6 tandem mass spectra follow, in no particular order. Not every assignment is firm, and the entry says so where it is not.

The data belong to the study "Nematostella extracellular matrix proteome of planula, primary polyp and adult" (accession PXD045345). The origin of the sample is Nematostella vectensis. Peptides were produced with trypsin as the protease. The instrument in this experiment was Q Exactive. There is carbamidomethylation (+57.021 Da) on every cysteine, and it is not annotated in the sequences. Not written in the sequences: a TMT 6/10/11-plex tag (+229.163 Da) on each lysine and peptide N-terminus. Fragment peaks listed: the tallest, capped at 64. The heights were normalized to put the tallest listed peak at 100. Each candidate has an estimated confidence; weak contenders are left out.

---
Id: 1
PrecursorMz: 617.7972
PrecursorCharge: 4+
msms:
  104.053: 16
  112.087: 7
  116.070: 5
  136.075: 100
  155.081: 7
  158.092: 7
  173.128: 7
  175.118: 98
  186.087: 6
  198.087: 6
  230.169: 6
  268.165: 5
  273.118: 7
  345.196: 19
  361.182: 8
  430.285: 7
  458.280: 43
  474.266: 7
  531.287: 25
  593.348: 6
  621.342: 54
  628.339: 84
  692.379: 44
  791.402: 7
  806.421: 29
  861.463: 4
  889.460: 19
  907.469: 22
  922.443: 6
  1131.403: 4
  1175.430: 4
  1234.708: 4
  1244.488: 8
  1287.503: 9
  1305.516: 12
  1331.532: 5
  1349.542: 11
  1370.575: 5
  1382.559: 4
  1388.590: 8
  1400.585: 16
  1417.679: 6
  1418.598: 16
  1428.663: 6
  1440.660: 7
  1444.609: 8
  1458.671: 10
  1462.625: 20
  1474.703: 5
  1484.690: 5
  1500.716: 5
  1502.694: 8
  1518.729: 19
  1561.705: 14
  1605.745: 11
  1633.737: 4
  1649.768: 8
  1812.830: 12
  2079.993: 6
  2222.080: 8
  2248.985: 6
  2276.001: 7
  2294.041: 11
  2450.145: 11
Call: not identified
Neutral mass: 2467.160 Da

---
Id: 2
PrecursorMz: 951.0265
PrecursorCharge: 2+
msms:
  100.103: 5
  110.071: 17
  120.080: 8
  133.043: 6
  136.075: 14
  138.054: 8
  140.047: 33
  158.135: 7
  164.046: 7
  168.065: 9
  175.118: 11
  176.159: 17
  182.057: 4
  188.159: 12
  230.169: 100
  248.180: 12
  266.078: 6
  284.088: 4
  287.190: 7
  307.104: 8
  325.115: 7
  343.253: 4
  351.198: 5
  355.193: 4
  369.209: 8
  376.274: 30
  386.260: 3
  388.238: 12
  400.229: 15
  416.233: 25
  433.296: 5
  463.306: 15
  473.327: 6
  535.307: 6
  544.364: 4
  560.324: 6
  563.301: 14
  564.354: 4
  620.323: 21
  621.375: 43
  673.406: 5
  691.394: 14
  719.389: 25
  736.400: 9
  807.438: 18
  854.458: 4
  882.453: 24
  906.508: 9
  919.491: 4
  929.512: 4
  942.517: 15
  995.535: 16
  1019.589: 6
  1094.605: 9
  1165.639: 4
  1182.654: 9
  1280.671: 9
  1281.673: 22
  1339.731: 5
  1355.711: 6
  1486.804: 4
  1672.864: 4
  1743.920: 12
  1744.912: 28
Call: GEFGVYLVADGTSK (firm)
Mods: only the fixed ones
Calculated mass: 1900.0348 Da
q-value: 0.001
Protein match: Complex I-49kD (NEMVEDRAFT_v1g110807, A7SAD2)
Location: 354-367
Organism: Nematostella vectensis
Neutral mass: 1900.038 Da
Fragment assignments: 376.27 = y1 +K, 463.31 = y2 +S, 564.35 = y3 +T, 621.38 = y4 +G, 736.40 = y5 +D, 807.44 = y6 +A, 906.51 = y7 +V, 1019.59 = y8 +L, 1182.65 = y9 +Y, 287.19 = b1 +G, 416.23 = b2 +E, 563.30 = b3 +F, 620.32 = b4 +G, 719.39 = b5 +V, 882.45 = b6 +Y, 995.54 = b7 +L, 1094.61 = b8 +V, 1165.64 = b9 +A, 1280.67 = b10 +D, 388.24 = a2, 535.31 = a3, 691.39 = a5, 854.46 = a6, 120.08 = immonium F, 136.08 = immonium Y, 230.17 = tag ion

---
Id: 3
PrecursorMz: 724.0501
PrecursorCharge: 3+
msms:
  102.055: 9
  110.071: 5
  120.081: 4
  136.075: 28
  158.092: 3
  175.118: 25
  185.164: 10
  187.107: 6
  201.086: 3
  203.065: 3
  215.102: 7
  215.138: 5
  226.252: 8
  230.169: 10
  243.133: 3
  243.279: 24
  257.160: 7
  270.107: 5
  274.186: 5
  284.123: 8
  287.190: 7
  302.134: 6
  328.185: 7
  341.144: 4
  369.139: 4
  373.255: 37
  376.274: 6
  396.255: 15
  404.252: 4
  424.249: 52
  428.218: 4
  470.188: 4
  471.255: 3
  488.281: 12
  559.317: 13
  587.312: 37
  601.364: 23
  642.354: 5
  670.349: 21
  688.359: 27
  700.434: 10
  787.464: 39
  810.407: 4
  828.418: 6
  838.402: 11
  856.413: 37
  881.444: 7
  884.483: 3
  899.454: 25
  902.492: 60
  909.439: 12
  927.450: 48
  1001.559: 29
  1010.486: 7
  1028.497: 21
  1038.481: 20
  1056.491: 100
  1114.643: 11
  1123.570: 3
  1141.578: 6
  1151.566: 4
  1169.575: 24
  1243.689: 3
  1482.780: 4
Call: GHYTE[-18.0106]GAELVDSVLDVVR (good)
Mods: dehydration on E5
Calculated mass: 2169.1269 Da
Neutral mass: 2169.128 Da
Fragment assignments: 175.12 = y1 +R, 274.19 = y2 +V, 373.26 = y3 +V, 488.28 = y4 +D, 601.36 = y5 +L, 700.43 = y6 +V, 787.46 = y7 +S, 902.49 = y8 +D, 1001.56 = y9 +V, 1114.64 = y10 +L, 1243.69 = y11 +E, 1482.78 = y14 +E[-18.0106]GA, 287.19 = b1 +G, 424.25 = b2 +H, 587.31 = b3 +Y, 688.36 = b4 +T, 856.41 = b6 +E[-18.0106]G, 927.45 = b7 +A, 1056.49 = b8 +E, 1169.58 = b9 +L, 158.09 = y1-NH3, 257.16 = y2-NH3, 471.26 = y4-NH3, 884.48 = y8-H2O, 670.35 = b4-H2O, 838.40 = b6-H2O, 909.44 = b7-H2O, 1038.48 = b8-H2O, 1151.57 = b9-H2O, 396.26 = a2, 559.32 = a3, 828.42 = a6, 899.45 = a7, 1028.50 = a8, 1141.58 = a9, 187.11 = SV internal, 201.09 = AE internal, 203.07 = DS internal, 215.10 = VD internal, 215.14 = EL-CO internal, 243.13 = EL internal, 270.11 = TE[-18.0106]G internal, 284.12 = VDS-H2O internal, 302.13 = VDS internal, 328.19 = LVD internal, 341.14 = TE[-18.0106]GA internal, 369.14 = E[-18.0106]GAE internal, 102.06 = immonium E, 110.07 = immonium H, 136.08 = immonium Y, 230.17 = tag ion

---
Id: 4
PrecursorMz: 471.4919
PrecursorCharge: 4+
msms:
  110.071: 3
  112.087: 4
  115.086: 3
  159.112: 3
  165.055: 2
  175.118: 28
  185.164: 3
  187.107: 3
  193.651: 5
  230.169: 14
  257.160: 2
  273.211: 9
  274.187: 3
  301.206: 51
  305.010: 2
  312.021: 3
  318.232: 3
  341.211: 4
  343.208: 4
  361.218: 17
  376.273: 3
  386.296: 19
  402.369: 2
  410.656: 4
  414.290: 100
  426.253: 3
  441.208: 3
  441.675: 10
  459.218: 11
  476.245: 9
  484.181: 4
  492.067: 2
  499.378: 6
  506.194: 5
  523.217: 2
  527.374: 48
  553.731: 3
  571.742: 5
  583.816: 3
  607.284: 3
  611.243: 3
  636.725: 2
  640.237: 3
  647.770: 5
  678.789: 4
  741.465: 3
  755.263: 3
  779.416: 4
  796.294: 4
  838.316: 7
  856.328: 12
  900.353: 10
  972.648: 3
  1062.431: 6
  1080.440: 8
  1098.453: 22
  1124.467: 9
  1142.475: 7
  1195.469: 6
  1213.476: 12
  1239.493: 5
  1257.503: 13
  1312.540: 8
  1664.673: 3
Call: AILVDLEPGTMDSVR with a calcium ion in place of two protons (+37.947 Da) (unlocalised) (good)
Neutral mass: 1881.938 Da
Fragment assignments: 175.12 = y1 +R, 274.19 = y2 +V, 361.22 = y3 +S, 476.25 = y4 +D, 607.28 = y5 +M, 1142.48 = y10, 571.74 = y10++, 1257.50 = y11 +D, 678.79 = y12++ +V, 301.21 = b1 +A, 414.29 = b2 +I, 527.37 = b3 +L, 741.47 = b5 +VD, 257.16 = y2-NH3, 343.21 = y3-H2O, 459.22 = y4-NH3, 506.19 = y9-H2O++, 1124.47 = y10-H2O, 1239.49 = y11-H2O, 273.21 = a1, 386.30 = a2, 499.38 = a3, 159.11 = SV-CO internal, 187.11 = SV internal, 112.09 = immonium R-NH3, 230.17 = tag ion

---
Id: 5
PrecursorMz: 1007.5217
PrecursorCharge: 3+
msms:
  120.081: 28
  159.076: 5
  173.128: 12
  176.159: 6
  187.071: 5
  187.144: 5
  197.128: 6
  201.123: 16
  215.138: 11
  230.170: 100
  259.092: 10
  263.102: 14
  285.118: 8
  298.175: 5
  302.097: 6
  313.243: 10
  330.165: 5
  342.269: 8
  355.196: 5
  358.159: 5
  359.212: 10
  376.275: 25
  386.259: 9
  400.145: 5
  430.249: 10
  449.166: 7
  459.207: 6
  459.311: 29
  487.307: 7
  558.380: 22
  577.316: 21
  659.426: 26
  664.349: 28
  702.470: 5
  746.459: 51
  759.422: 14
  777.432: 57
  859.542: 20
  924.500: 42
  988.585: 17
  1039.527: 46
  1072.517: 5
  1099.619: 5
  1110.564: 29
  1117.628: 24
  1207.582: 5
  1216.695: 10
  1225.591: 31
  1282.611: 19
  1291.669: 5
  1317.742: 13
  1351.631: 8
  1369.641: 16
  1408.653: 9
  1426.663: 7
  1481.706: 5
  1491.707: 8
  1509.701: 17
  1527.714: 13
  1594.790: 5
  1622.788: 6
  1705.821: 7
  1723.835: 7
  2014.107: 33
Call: EAFSLFDKDGDGTVTTAELGTVMR at M+2 (good)
Mods: only the fixed ones
Calculated mass: 3017.5421 Da
Protein match: EF-hand domain-containing protein (NEMVEDRAFT_v1g216465, A7SRU7)
Location: 15-38
Organism: Nematostella vectensis
Neutral mass: 3019.543 Da (M+2 peak)
Fragment assignments: 359.21 = b1 +E, 430.25 = b2 +A, 577.32 = b3 +F, 664.35 = b4 +S, 777.43 = b5 +L, 924.50 = b6 +F, 1039.53 = b7 +D, 759.42 = b5-H2O, 120.08 = immonium F, 230.17 = tag ion

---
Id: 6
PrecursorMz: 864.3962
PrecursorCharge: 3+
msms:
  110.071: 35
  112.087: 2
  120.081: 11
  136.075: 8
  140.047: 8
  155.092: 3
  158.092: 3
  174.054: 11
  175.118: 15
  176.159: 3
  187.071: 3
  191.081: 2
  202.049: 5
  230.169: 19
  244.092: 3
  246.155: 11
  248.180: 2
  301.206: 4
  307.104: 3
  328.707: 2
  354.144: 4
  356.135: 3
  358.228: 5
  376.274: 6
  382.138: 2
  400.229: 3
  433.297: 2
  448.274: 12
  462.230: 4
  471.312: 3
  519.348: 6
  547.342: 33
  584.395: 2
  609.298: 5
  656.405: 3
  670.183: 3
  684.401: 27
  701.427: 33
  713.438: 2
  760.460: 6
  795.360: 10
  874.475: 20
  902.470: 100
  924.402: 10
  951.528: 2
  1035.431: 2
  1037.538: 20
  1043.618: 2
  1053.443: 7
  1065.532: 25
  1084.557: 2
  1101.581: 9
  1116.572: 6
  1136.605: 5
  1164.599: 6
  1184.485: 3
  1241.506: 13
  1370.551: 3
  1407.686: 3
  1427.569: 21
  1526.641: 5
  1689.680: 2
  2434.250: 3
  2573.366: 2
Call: AFVHW[+31.9898]YVGEGMEEGEFSEAR (good)
Mods: dioxidation on W5
Calculated mass: 2590.1637 Da
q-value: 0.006
Neutral mass: 2590.167 Da
Fragment assignments: 175.12 = y1 +R, 246.16 = y2 +A, 462.23 = y4 +SE, 609.30 = y5 +F, 795.36 = y7 +GE, 924.40 = y8 +E, 1053.44 = y9 +E, 1184.49 = y10 +M, 1241.51 = y11 +G, 1370.55 = y12 +E, 1427.57 = y13 +G, 1526.64 = y14 +V, 301.21 = b1 +A, 448.27 = b2 +F, 547.34 = b3 +V, 684.40 = b4 +H, 902.47 = b5 +W[+31.9898], 1065.53 = b6 +Y, 1164.60 = b7 +V, 1407.69 = b10 +GEG, 158.09 = y1-NH3, 1035.43 = y9-H2O, 519.35 = a3, 656.41 = a4, 874.48 = a5, 1037.54 = a6, 1136.61 = a7, 187.07 = GE internal, 244.09 = GEG internal, 354.14 = W[+31.9898]Y-CO internal, 356.14 = HW[+31.9898] internal, 382.14 = W[+31.9898]Y internal, 110.07 = immonium H, 112.09 = immonium R-NH3, 120.08 = immonium F, 136.08 = immonium Y, 230.17 = tag ion